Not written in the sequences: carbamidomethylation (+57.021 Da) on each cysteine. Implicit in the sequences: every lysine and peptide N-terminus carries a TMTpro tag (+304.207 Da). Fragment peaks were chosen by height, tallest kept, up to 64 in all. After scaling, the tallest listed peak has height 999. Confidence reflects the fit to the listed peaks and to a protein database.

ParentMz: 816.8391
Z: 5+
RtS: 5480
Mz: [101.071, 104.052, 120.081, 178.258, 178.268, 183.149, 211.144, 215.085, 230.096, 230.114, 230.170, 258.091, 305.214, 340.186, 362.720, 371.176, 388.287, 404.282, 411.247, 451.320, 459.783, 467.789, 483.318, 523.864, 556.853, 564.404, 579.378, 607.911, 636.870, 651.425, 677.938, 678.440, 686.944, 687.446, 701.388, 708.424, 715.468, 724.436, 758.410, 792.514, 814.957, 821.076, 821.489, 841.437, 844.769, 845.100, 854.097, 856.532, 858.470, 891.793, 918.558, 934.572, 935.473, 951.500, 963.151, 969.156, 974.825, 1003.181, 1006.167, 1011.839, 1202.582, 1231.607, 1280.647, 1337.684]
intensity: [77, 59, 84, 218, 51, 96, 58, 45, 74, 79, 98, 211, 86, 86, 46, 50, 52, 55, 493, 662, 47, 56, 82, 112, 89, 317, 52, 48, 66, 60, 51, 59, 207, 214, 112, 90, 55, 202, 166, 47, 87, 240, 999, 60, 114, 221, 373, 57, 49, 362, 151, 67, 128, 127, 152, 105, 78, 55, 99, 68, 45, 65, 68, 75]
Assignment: VKEFCENLSADCRENVIMTQILPCIK
Confidence: near certain
Mods: only the fixed ones
Molecular formula: C158[13C]21H298N40[15N]6O52S4
Calculated mass: 4079.1498 Da
Precursor mass error: +2.3 ppm
Matched intensity: 68%
Species: Mus musculus
Order not shown by the fragments: K2-E3, A10-D11, C12-N15
Peak annotations:
- 101.071: Q immonium
- 104.052: M immonium
- 120.081: F immonium
- 183.149: int(LP-CO)
- 211.144: int(LP)
- 230.096: int(PC-CO)
- 230.114: int(TQ)
- 258.091: int(PC)
- 305.214: cleaved tag
- 362.720: y3++
- 371.176: int(LPC)
- 404.282: b1
- 411.247: y4++
- 451.320: y1
- 467.789: y5++
- 483.318: b3++
- 556.853: b4++
- 564.404: y2
- 636.870: b5++
- 701.388: b6++
- 724.436: y3
- 758.410: b7++
- 814.957: b8++
- 821.076: b15+++
- 821.489: y4
- 854.097: b16+++
- 858.470: b9++
- 891.793: b17+++
- 934.572: y5
- 935.473: b18+++
- 951.500: b11++
- 969.156: b19+++
- 1011.839: b20+++
- 1280.647: b16++

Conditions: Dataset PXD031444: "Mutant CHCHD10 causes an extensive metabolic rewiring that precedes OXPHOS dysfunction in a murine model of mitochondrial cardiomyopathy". Origin (species): Mus musculus. Sample conditions: material: heart. Cleaved with trypsin. Instrument: Orbitrap Fusion Lumos, HCD.